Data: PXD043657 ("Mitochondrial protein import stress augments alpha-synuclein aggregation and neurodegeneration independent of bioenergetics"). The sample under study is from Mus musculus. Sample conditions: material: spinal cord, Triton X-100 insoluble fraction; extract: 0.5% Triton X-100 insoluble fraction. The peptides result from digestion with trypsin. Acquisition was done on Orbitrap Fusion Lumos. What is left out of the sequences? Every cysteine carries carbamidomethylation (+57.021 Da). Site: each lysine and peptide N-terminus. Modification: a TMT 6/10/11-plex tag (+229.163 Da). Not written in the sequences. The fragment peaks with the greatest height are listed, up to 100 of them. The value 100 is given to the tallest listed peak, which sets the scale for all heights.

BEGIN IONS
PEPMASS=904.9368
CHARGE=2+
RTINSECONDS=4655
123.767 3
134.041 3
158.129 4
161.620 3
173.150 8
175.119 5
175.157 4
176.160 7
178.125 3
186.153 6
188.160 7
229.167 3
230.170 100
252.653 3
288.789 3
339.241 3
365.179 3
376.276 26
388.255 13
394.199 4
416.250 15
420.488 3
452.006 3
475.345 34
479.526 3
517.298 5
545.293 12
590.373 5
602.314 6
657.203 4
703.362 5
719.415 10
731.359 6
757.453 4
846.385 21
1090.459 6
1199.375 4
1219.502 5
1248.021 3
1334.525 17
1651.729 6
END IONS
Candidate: WEGEDEDEDVK
P(correct): 0.99
Formula: C72[13C]8H119N15[15N]2O30 | Bond coverage: 9 of 10 | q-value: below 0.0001 | Observed mass: 1807.859 Da | Order taken from the database: E6-D7
Peaks accounted for: 376.276 -> y1, 475.345 -> y2, 590.373 -> y3, 719.415 -> y4, 416.250 -> b1, 545.293 -> b2, 602.314 -> b3, 731.359 -> b4, 846.385 -> b5, 1090.459 -> b7, 1219.502 -> b8, 1334.525 -> b9, 388.255 -> a1, 517.298 -> a2, 703.362 -> a4, 230.170 -> whole tag